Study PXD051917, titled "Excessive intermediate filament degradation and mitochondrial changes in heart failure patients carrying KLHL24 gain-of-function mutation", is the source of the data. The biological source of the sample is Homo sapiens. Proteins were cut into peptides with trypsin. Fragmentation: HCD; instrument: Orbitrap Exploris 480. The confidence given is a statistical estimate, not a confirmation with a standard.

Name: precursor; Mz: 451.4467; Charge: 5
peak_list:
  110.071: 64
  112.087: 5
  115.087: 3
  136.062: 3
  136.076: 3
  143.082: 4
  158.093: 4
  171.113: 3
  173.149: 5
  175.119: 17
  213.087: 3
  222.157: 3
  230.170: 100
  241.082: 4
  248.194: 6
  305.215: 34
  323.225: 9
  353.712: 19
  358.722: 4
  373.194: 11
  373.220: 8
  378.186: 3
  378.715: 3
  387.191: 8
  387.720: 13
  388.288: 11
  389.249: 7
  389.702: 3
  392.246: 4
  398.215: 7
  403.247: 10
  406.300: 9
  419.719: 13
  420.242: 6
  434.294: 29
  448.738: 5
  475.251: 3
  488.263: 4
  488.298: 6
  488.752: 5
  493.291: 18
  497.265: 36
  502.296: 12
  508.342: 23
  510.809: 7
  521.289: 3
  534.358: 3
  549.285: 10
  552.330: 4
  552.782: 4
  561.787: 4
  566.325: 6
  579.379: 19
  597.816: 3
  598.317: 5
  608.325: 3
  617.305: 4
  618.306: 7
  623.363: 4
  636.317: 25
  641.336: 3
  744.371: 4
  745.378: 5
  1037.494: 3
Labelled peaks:
- immonium H, 110.071
- immonium R-NH3, 112.087
- y1-NH3, 158.093
- y1, 175.119
- cleaved tag, 305.215
- b4 2+, 353.712
- y3, 373.220
- y6-NH3 2+, 389.702
- b1, 392.246
- y6 2+, 398.215
- b5 2+, 403.247
- y7 2+, 448.738
- y8-H2O 2+, 488.263
- y8-NH3 2+, 488.752
- b2, 493.291
- y8 2+, 497.265
- b7 2+, 502.296
- y9-H2O 2+, 552.782
- y9 2+, 561.787
- b8 2+, 566.325
- y10-NH3 2+, 617.305
- y5-NH3, 641.336
Hits: {"[TMTpro]-STGRVPTQEPTHREPTR": "99%"}
Calculated monoisotopic mass: 2252.1946 Da | Matched intensity: 41% | Bonds covered: 11 of 16 | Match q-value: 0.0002 | Protein match: KN motif and ankyrin repeat domain-containing protein 2 (KANK2, Q63ZY3) | Protein positions: 443-459 | Species: Homo sapiens | Measured neutral mass: 2252.197 Da | Stretches of unproven order: G3-R4, P6-T7, H12-E14, P15-T16